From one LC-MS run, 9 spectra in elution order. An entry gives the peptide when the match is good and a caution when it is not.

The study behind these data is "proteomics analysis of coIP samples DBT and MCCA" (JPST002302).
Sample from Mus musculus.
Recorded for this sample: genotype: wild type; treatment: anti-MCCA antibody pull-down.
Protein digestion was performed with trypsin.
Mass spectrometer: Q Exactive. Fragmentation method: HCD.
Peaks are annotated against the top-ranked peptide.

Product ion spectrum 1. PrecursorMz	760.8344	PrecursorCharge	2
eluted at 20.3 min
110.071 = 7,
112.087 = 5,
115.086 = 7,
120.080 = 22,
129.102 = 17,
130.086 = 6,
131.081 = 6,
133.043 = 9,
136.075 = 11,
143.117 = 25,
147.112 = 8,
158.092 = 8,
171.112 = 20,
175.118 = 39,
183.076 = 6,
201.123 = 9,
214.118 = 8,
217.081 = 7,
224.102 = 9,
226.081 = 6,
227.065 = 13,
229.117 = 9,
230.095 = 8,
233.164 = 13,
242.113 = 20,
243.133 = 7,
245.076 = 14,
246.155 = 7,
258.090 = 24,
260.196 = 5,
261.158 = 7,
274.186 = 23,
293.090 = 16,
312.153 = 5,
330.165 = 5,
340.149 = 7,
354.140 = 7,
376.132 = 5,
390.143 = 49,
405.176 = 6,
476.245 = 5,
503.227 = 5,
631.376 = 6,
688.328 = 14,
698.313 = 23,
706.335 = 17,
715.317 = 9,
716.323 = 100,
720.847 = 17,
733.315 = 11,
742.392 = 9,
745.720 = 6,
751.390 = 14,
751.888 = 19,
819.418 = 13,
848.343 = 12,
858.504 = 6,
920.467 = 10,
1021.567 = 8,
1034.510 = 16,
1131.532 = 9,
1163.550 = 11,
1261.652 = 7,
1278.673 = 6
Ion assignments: 390.143: y3; 143.117: a2; 171.112: b2; 293.090: y2; 1131.532: b10; 133.043: imm. C(cam); 503.227: y4
Peptide call: GLLDSEDC(cam)KLPC(cam)N (prob. 65%) / none of these (prob. 35%)

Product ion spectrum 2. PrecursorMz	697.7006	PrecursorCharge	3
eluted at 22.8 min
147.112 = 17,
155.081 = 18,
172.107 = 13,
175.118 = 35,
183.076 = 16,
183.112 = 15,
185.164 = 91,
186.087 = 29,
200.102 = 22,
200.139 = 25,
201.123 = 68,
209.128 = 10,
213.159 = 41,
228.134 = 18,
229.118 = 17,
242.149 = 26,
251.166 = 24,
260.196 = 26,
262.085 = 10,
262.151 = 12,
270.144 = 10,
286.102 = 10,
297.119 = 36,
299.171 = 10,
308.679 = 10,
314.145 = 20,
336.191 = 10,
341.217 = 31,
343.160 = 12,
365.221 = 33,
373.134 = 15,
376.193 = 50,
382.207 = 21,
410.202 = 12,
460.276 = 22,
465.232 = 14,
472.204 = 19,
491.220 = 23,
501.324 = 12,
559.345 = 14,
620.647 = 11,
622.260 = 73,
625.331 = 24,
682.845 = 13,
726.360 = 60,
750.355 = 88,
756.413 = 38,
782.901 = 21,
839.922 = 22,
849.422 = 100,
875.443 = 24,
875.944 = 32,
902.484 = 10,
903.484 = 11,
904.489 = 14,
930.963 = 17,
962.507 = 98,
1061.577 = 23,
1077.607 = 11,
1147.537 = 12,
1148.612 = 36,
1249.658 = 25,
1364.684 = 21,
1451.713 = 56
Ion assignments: 849.422: y7; 962.507: y8; 185.164: a2; 750.355: y6; 622.260: y5; 201.123: internal IS; 726.360: y13++; 1451.713: y13; 376.193: y3; 213.159: b2; 1148.612: y10; 175.118: y1; 875.944: y16++ isotope; 341.217: b3; 186.087: internal AN; 242.149: internal LQ; 1249.658: y11; 200.139: internal NI-CO; 875.443: y16++; 625.331: y11++; 1061.577: y9; 491.220: y4; 200.102: internal QA; 839.922: y15++; 782.901: y14++; 1364.684: y12; 314.145: internal QAN; 228.134: internal NI; 930.963: y17-NH3++; 183.112: internal IS-H2O; 172.107: internal QA-CO; 682.845: y12++; 262.151: y2; 299.171: internal ANI
Peptide call: VLQANISDTSVIVKMDNSR with an M+1 precursor (prob. 99%)

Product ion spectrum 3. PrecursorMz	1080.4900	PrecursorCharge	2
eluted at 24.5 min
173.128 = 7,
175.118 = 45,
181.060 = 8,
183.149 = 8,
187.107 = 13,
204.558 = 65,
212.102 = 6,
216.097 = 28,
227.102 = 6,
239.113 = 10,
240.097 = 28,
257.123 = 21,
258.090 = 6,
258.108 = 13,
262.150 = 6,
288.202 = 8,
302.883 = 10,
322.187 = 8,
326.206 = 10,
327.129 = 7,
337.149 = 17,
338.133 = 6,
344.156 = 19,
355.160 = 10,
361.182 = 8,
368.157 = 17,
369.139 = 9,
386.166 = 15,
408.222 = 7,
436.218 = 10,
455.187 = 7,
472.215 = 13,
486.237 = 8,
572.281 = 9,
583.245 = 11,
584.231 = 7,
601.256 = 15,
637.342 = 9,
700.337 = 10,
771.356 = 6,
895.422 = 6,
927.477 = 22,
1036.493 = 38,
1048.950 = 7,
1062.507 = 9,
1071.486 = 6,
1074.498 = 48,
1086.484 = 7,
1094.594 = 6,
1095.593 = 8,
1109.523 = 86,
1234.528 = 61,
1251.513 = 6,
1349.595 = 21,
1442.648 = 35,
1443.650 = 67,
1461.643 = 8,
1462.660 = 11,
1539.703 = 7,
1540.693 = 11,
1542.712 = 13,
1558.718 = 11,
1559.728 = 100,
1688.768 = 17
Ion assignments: none
Peptide call: unidentified

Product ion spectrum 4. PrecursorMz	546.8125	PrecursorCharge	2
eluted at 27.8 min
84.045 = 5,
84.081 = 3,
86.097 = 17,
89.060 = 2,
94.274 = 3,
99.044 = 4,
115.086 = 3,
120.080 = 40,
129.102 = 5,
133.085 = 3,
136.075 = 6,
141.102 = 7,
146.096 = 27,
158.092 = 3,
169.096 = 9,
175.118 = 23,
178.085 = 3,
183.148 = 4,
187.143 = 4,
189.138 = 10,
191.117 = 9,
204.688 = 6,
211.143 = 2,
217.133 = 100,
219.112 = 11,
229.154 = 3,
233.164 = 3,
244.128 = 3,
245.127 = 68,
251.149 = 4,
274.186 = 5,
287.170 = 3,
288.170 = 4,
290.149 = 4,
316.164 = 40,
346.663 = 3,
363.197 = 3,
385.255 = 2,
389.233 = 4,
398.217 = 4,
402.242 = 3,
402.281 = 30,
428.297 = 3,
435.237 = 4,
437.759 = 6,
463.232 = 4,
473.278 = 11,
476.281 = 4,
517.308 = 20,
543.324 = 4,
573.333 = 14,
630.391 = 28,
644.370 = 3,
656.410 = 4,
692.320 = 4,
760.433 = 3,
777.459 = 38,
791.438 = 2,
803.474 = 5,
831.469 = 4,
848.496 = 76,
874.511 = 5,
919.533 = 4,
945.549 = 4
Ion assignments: none
Peptide call: none found

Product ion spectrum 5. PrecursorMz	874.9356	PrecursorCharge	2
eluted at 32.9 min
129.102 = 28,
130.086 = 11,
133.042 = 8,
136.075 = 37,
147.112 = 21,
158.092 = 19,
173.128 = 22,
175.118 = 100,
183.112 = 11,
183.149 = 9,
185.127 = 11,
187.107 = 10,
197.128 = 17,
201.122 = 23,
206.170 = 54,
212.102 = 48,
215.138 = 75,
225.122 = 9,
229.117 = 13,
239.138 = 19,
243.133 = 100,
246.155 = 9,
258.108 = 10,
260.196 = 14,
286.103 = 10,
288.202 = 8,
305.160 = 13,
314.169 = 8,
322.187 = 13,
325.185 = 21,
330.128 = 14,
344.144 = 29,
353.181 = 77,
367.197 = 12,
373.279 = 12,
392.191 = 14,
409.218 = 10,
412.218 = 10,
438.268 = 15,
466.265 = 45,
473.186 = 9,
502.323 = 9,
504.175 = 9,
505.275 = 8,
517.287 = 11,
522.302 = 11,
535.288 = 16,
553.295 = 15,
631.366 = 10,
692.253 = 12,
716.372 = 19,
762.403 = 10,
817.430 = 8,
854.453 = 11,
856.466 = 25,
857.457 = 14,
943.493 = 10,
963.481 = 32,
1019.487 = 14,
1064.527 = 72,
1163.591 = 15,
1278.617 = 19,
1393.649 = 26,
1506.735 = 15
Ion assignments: 243.133: b2; 215.138: a2; 1064.527: y9; 963.481: y8; 344.144: internal LDD; 129.102: y1-H2O; 1393.649: y12; 147.112: y1; 1278.617: y11; 1163.591: y10; 1506.735: y13; 260.196: y2; 330.128: internal DDV; 373.279: y3; 130.086: y1-NH3; 762.403: y6; 631.366: y5; 225.122: b2-H2O; 502.323: y4; 473.186: internal ELDD; 504.175: internal NMEQ(deam)
Peptide call: LELDDVTSNMEQ(deam)IIK (prob. 99%)

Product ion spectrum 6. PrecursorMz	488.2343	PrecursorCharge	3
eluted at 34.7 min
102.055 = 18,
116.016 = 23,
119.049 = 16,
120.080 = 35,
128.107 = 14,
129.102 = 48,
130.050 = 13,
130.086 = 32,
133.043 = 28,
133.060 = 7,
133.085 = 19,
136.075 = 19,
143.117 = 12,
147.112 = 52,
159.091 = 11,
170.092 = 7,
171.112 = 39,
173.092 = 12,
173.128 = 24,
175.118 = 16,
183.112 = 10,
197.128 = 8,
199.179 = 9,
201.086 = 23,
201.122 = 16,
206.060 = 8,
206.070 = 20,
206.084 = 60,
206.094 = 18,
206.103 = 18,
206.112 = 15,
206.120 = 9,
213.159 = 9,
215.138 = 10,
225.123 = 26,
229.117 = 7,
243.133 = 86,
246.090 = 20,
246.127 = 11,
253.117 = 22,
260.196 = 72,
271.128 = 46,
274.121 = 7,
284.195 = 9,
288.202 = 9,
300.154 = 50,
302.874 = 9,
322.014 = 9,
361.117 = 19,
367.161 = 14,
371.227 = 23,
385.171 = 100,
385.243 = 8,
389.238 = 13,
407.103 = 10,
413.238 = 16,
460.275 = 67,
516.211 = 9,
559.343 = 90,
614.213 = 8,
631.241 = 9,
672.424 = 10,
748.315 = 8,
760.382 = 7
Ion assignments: 385.171: b3; 559.343: y5; 243.133: a2; 260.196: y2; 460.275: y4; 147.112: y1; 300.154: internal VAE; 129.102: y1-H2O; 271.128: b2; 171.112: internal VA; 130.086: y1-NH3; 133.043: imm. C(cam); 201.086: internal AE; 371.227: y3-H2O; 253.117: b2-H2O; 246.090: internal NM; 361.117: internal NMD; 102.055: imm. E; 413.238: internal IVAE; 367.161: b3-H2O; 389.238: y3; 130.050: a1; 143.117: internal VA-CO; 173.092: internal AE-CO; 246.127: internal C(cam)I-CO; 672.424: y6; 407.103: internal MDC(cam); 516.211: b4; 631.241: b5; 284.195: internal IVA; 213.159: internal IV; 614.213: b5-NH3; 274.121: internal C(cam)I
Peptide call: (ac)-DLNMDC(cam)IVAEIK (prob. 80%) / none of these (prob. 20%)

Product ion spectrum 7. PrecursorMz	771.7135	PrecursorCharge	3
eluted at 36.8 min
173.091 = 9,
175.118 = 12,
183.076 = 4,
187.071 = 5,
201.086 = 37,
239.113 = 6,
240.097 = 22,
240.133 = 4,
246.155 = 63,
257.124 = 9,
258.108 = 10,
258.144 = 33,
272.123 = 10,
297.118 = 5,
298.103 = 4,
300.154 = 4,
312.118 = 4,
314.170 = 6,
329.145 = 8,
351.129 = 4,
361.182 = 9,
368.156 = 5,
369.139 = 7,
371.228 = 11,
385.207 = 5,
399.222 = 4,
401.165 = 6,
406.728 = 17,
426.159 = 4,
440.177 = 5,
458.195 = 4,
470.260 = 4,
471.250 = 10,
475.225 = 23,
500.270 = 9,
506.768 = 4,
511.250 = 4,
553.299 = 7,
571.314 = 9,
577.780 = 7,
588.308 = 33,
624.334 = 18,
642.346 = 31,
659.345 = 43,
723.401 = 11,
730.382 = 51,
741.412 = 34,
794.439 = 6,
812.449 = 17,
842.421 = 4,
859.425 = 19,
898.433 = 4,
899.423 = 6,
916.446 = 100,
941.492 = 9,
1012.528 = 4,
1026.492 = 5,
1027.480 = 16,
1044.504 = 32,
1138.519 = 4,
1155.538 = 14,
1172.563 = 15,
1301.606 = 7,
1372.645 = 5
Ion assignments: 916.446: y9; 246.155: y2; 730.382: y7; 659.345: y6; 201.086: internal EA; 741.412: b7; 258.144: b2; 588.308: y5; 1044.504: y10; 642.346: b6; 475.225: y4; 240.097: internal EQ-H2O; 859.425: y8; 624.334: b6-H2O; 406.728: b8++; 812.449: b8; 1027.480: y10-NH3; 1172.563: y11; 1155.538: y11-NH3; 175.118: y1; 723.401: b7-H2O; 371.228: b3; 258.108: internal EQ; 272.123: internal EAA; 471.250: b9++; 500.270: b4; 361.182: y3; 173.091: internal EA-CO; 257.124: internal QQ; 941.492: b9; 329.145: internal AEQ; 1301.606: y12; 577.780: y11-H2O++; 553.299: b5-H2O; 314.170: internal LEA; 794.439: b8-H2O; 899.423: y9-NH3; 401.165: internal AEAE; 1026.492: y10-H2O; 1372.645: y13; 385.207: internal LEAA; 187.071: internal GE; 300.154: internal VAE; 458.195: y4-NH3; 183.076: internal EA-H2O; 1012.528: b10; 506.768: b10++; 898.433: y9-H2O; 240.133: b2-H2O
Peptide call: (fo)-TKLEAAVAEAEQQGEAALNDAR (prob. 60%) / TK(fo)LEAAVAEAEQQGEAALNDAR (prob. 30%)
Localization is not certain.

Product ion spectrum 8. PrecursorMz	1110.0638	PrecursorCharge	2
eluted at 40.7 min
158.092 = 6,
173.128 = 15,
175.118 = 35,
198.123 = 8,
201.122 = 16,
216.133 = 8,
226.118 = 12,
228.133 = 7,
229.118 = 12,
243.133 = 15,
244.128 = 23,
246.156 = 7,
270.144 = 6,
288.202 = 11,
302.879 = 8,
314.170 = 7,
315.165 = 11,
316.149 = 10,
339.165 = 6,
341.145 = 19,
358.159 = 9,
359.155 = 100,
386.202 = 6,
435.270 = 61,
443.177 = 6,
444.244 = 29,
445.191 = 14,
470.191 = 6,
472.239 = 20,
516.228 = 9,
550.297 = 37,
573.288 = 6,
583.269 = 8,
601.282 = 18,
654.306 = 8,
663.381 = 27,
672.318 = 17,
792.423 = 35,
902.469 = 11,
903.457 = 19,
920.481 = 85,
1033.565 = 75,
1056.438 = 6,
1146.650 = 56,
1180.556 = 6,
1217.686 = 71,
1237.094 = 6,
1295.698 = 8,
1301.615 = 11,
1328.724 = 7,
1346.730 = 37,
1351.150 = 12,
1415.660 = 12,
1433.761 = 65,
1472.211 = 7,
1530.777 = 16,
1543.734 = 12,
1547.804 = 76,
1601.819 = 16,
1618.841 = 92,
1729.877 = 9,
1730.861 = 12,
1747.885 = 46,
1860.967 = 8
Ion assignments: 359.155: b3; 1618.841: y14; 920.481: y7; 1547.804: y13; 1033.565: y8; 1217.686: y10; 1433.761: y12; 435.270: y3; 1146.650: y9; 1747.885: y15; 550.297: y4; 1346.730: y11; 175.118: y1; 792.423: y6; 444.244: a4; 663.381: y5; 244.128: b2; 472.239: b4; 341.145: b3-H2O; 903.457: y7-NH3; 601.282: b5; 672.318: b6; 1601.819: y14-NH3; 1530.777: y13-NH3; 201.122: internal DL-CO; 243.133: internal LE; 445.191: internal SDLE; 229.118: internal DL; 226.118: b2-H2O; 1730.861: y15-NH3; 902.469: y7-H2O; 288.202: y2; 316.149: internal SDL; 358.159: internal DLE; 1729.877: y15-H2O; 216.133: a2; 583.269: b5-H2O; 1860.967: y16; 654.306: b6-H2O; 1328.724: y11-H2O; 314.170: internal LEA; 158.092: y1-NH3; 573.288: a5; 1056.438: b10-NH3
Peptide call: K(fo)SDLEANSEALIQEIDFLR (prob. 60%) / (fo)-KSDLEANSEALIQEIDFLR (prob. 30%)
Localization is not certain.

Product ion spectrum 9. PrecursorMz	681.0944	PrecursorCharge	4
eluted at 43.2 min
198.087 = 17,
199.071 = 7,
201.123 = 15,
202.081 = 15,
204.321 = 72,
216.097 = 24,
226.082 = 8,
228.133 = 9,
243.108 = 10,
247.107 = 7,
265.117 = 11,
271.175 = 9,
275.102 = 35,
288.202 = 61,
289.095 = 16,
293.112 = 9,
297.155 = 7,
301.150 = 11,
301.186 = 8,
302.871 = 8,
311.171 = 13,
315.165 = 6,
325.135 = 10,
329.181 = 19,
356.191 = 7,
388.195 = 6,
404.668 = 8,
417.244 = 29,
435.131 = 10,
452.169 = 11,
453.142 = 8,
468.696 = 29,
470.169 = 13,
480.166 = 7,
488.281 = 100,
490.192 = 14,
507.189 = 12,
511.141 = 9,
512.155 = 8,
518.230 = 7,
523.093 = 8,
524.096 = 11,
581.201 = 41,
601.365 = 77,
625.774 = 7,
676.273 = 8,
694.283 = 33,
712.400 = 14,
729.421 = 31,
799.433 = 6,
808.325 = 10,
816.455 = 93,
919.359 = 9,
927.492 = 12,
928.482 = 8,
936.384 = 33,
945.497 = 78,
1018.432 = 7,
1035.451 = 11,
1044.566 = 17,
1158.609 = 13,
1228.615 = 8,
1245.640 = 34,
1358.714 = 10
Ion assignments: 488.281: y4; 816.455: y7; 945.497: y8; 601.365: y5; 288.202: y2; 581.201: b4; 275.102: b2-H2O; 1245.640: y11; 694.283: b5; 936.384: b7; 729.421: y6; 417.244: y3; 216.097: internal QS; 329.181: internal QSL; 198.087: internal QS-H2O; 1044.566: y9; 289.095: internal C(cam)Q; 201.123: internal SL; 202.081: internal SN; 712.400: y6-NH3; 311.171: internal QSL-H2O; 1158.609: y10; 927.492: y8-H2O; 265.117: a2; 301.150: internal SNV; 1035.451: b8; 435.131: b3-H2O; 808.325: b6; 243.108: internal NQ; 1358.714: y12; 228.133: internal LN; 293.112: b2; 271.175: y2-NH3; 919.359: b7-NH3; 1228.615: y11-NH3; 676.273: b5-H2O; 301.186: y5++; 453.142: b3; 1018.432: b8-NH3; 297.155: internal VQS-H2O; 356.191: internal QLN; 315.165: internal VQS; 799.433: y7-NH3
Peptide call: (ac)-YSC(cam)QLNQVQSLISNVESQLAEIR (prob. 85%) / none of these (prob. 15%)